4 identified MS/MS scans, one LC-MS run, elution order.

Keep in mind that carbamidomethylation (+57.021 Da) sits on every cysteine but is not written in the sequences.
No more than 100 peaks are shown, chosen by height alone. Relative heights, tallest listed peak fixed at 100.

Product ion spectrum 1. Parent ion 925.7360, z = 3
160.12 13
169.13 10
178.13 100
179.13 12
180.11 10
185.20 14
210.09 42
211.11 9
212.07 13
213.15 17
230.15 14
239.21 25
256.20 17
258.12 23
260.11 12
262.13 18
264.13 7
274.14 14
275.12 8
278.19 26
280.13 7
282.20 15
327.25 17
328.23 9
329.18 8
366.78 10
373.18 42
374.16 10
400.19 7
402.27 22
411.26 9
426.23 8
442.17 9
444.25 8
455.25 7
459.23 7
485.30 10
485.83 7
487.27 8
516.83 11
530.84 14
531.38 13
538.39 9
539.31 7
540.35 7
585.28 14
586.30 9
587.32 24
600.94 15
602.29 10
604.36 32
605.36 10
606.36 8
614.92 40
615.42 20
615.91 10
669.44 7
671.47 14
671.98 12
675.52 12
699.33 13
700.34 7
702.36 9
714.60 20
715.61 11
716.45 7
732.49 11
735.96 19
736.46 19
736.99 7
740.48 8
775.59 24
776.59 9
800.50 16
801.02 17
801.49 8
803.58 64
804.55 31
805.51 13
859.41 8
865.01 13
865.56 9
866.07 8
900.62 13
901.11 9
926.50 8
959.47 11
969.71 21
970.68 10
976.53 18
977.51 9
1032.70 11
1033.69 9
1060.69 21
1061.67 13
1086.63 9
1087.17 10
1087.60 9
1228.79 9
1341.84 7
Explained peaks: 278.19 y2 +CV, 604.36 y5 +PDN, 976.53 y8 +PCD, 256.20 b2 +VR, 538.39 b5 +PAN, 675.52 b6 +H, 732.49 b7 +G, 366.78 b7^2, 803.58 b8 +A, 900.62 b9 +P, 1060.69 b10 +C, 530.84 b10^2, 1228.79 b12 +PA, 614.92 b12^2, 1341.84 b13 +L, 671.47 b13^2, 735.96 b14^2 +E, 800.50 b15^2 +E, 865.01 b16^2 +E, 1086.63 b20^2, 587.32 y5-NH3, 702.36 y6-NH3, 959.47 y8-NH3, 775.59 a8, 605.36 y5 M+1, 804.55 b8 M+1, 977.51 y8 M+1, 1061.67 b10 M+1
Call: VRPANHGAPCPALEEEAPCDPDNCV, 99%
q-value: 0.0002; Residues whose order the peaks leave open: V1-R2, P3-N5, P11-A12, P18-D20, P21-N23, C24-V25

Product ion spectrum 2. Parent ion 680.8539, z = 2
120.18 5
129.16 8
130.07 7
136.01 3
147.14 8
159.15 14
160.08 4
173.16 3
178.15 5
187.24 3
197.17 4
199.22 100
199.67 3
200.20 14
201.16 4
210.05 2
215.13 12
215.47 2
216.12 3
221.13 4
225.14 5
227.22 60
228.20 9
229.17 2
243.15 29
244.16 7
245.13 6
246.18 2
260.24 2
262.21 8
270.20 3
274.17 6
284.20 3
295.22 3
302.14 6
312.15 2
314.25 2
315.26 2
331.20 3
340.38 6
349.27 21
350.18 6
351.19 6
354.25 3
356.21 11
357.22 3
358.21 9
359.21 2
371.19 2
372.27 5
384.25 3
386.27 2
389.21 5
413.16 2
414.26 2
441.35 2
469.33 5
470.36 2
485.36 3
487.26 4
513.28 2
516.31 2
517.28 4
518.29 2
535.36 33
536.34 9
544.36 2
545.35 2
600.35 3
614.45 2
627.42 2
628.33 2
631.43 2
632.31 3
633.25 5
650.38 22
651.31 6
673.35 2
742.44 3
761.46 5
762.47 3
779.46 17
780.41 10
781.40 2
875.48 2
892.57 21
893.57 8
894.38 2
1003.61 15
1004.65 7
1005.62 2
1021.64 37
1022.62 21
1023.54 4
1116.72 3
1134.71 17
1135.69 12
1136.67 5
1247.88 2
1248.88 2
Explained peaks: 147.14 y1 +K, 262.21 y2 +D, 349.27 y3 +S, 535.36 y4 +W, 650.38 y5 +D, 779.46 y6 +E, 892.57 y7 +L, 1021.64 y8 +E, 1134.71 y9 +I, 227.22 b2 +LL, 340.38 b3 +I, 469.33 b4 +E, 129.16 y1-H2O, 331.20 y3-H2O, 517.28 y4-H2O, 632.31 y5-H2O, 761.46 y6-H2O, 1003.61 y8-H2O, 199.22 a2, 441.35 a4, 159.15 imm W, 350.18 y3 M+1, 470.36 b4 M+1, 536.34 y4 M+1, 651.31 y5 M+1, 780.41 y6 M+1, 893.57 y7 M+1, 1004.65 y8-H2O M+1, 1022.62 y8 M+1, 1135.69 y9 M+1
Call: LLIELEDWSDK, 99%
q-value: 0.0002; Residues whose order the peaks leave open: none

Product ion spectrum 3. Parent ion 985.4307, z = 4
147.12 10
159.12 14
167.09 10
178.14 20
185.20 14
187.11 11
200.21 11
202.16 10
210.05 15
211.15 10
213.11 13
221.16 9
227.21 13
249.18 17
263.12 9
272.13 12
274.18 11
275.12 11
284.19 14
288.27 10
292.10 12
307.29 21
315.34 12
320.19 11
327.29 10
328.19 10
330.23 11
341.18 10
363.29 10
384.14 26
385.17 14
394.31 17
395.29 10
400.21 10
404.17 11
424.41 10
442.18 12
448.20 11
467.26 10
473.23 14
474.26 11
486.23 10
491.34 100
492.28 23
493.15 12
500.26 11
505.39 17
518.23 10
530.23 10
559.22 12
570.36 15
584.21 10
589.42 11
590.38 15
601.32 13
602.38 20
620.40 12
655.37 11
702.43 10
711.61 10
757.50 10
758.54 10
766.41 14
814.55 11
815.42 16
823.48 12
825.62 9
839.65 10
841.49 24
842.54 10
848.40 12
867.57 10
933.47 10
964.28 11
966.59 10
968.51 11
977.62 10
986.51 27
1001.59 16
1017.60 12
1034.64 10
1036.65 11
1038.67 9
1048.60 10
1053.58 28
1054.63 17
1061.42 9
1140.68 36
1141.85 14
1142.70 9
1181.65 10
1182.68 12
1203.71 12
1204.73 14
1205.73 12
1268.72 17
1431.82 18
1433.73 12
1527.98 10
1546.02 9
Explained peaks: 147.12 y1 +K, 307.29 y2 +C, 394.31 y3 +S, 491.34 y4 +P, 766.41 y6 +FQ, 867.57 y7 +T, 1053.58 y9 +GE, 1140.68 y10 +S, 1268.72 y11 +Q, 187.11 b2 +AD, 284.19 b3 +P, 570.36 b6 +SAQ, 841.49 b9 +TGI, 1001.59 b10 +C, 1203.71 b12 +MA, 823.48 b9-H2O, 602.38 y5-NH3 or b12^2, 1431.82 y12 or b14, 492.28 y4 M+1, 842.54 b9 M+1, 1054.63 y9 M+1, 1141.85 y10 M+1
Call: ADPSAQTGICMAVEGDNCVFDGVIYQSGETFQPSCK, 90%
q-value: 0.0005; Residues whose order the peaks leave open: A1-D2, S4-Q6, T7-I9, M11-A12, V13-Y25, G28-E29, F31-Q32

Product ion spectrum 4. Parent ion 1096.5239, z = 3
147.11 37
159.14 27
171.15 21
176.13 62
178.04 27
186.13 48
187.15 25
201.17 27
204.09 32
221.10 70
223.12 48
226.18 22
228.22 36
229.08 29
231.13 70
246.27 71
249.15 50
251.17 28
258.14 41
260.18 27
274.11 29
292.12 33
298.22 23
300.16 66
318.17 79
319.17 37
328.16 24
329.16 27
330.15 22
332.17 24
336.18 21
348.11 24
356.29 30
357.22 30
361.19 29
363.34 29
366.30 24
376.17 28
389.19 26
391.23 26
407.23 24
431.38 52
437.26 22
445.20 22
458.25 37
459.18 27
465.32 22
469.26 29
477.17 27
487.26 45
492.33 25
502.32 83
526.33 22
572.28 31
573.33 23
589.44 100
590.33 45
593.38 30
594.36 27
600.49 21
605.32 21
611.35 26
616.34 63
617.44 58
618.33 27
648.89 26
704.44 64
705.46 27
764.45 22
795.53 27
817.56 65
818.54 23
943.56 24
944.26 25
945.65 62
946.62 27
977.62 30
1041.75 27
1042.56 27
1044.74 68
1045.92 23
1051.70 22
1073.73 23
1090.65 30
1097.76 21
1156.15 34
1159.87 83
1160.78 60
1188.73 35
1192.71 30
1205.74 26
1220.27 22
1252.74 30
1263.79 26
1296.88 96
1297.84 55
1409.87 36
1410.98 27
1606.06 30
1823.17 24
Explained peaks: 147.11 y1 +K, 246.27 y2 +V, 431.38 y4 +GQ, 502.32 y5 +A, 617.44 y6 +D, 704.44 y7 +S, 817.56 y8 +L, 945.65 y9 +Q, 1044.74 y10 +V, 1296.88 y12 +HD, 1409.87 y13 +I, 1073.73 y19^2, 249.15 b2 +FT, 336.18 b3 +S, 407.23 b4 +A, 228.22 y2-H2O, 356.29 y3-H2O, 389.19 b4-H2O, 221.10 a2, 600.49 y16^3 or y6-NH3, 943.56 y17^2 or a9, 1090.65 prec-H2O^3, 618.33 y6 M+1, 705.46 y7 M+1, 818.54 y8 M+1, 946.62 y9 M+1, 1045.92 y10 M+1, 1297.84 y12 M+1, 1410.98 y13 M+1
Call: FTSASYQEGGNFISEM(ox)IIHDVQLSDAGQVK, 99%
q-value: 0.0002; Residues whose order the peaks leave open: F1-T2, S5-N11, F12-I17, H19-D20, G27-Q28

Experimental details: The protease here was trypsin. The data were collected using HCD fragmentation. Fragment m/z values are accurate only to about 0.5.